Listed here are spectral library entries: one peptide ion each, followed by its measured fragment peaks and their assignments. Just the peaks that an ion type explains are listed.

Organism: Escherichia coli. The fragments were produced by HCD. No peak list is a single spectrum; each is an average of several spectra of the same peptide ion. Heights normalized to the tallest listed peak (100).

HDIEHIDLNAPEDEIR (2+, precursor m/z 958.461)
[175.119:18] y(1)
[253.093:78] b(2)
[288.204:32] y(2)
[417.245:42] y(3)
[632.279:50] b(5)
[745.363:43] b(6)
[758.367:55] y(6)
[860.387:36] b(7)
[943.450:48] y(8)
[949.954:51] p-NH3++
[1056.536:50] y(9)
[1158.560:28] b(10)
[1171.558:100] y(10)
[1284.647:63] y(11)
[1421.702:48] y(12)
[1550.751:17] y(13)
Probability correct: 99%